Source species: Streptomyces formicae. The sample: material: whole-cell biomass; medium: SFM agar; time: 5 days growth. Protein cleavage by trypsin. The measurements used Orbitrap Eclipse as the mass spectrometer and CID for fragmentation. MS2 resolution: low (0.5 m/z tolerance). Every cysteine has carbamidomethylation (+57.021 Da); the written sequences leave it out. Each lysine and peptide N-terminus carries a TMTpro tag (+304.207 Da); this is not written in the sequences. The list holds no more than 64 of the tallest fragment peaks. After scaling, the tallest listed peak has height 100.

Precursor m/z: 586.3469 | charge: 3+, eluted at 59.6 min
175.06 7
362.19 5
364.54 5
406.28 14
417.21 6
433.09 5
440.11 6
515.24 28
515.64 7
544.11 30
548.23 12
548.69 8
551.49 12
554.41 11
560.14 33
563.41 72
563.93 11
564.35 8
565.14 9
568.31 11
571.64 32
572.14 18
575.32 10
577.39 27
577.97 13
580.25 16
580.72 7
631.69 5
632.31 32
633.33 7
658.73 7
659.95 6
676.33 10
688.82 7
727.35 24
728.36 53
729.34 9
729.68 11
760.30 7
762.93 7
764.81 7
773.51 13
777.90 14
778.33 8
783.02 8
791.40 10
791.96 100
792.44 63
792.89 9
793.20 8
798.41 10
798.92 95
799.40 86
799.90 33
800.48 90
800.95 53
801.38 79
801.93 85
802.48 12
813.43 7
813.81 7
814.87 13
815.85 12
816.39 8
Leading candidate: TPEQLRPITIER, probability 0.99
Monoisotopic mass: 1756.0168 Da
Mass error: +1.2 ppm
Explained intensity: 26%
Backbone bonds with an ion: 7 of 11
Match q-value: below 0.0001
Protein match: Ribonuclease PH (rph, A0A291Q8N0)
Residues: 11-22
Organism: Streptomyces formicae
Order not shown by the fragments: P2-E3, L5-R6, P7-T9
Peak annotations: y1 175.06; y3 417.21; y6 728.36; y9++ 563.41; y11++ 676.33; b1 406.28; b3 632.31; b4 760.30; b6++ 515.24; b10++ 727.35; b11++ 791.96; b11-H2O++ 783.02; b3 iso1 633.33; y6 iso1 729.34